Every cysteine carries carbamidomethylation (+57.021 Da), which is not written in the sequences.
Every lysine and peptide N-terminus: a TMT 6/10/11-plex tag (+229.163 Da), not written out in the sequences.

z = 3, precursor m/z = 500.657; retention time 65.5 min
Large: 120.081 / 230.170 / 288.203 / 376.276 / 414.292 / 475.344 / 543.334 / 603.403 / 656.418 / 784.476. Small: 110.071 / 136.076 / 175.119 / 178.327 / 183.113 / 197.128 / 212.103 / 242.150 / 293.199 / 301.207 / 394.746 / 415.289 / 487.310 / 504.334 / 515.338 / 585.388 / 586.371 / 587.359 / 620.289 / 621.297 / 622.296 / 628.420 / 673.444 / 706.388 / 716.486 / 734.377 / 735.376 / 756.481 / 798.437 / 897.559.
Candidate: AIELQLQVK, 99%
Modifications: only the fixed ones; Monoisotopic mass: 1498.9489 Da; Explained intensity: 71%; Protein match: RNA polymerase II-associated protein 3 (RPAP3, Q9H6T3)
Matched peaks: y1 +K 376.276 | y2 +V 475.344 | y3 +Q 603.403 | y4 +L 716.486 | b1 +A 301.207 | b2 +I 414.292 | b3 +E 543.334 | b4 +L 656.418 | b5 +Q 784.476 | b6 +L 897.559 | y3-18 585.388 | y3-17 586.371 | a3 515.338 | a4 628.420 | a5 756.481 | int(LQ) 242.150 | intact tag 230.170

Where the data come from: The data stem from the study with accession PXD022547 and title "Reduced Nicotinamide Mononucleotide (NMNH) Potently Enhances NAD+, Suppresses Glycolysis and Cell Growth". Organism of origin: Homo sapiens. Sample conditions: material: cultured cells. Digestion: trypsin. The instrument was Orbitrap Fusion Lumos, and the fragmentation method was HCD.